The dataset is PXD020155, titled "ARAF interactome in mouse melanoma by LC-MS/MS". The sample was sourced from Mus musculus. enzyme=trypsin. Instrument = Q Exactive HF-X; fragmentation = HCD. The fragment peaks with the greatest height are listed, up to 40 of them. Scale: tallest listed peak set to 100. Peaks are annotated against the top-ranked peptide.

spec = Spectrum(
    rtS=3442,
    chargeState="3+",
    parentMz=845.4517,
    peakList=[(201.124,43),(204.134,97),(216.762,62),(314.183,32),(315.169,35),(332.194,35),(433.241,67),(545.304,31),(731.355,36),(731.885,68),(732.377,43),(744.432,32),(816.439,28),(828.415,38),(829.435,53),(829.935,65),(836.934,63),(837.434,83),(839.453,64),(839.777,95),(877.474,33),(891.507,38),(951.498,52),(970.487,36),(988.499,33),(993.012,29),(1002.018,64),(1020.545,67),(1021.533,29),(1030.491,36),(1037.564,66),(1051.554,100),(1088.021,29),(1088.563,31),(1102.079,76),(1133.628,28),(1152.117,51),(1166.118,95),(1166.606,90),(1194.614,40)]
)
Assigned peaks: 201.12 a2+, 204.13 y2+, 314.18 y3-H2O+, 315.17 y3-NH3+, 332.19 y3+, 433.24 y4+, 829.44 b14++, 829.94 y15-H2O++, 839.45 p-H2O+++, 839.78 p-NH3+++, 877.47 y8+, 951.50 b16++, 988.50 y9-H2O+, 993.01 b17-H2O++, 1002.02 b17++, 1051.55 b18++, 1102.08 b19++, 1166.12 b20++, 1194.61 b21++
First choice: VERLTMQVSSLQREPFTVTQGK
Conf.: 90%
Calculated monoisotopic mass: 2533.3323 Da | Bond coverage: 7 of 21 | Protein's organism: Mus musculus | Neutral mass: 2533.333 Da | Residues the ladder does not order: V1-E14, P15-F16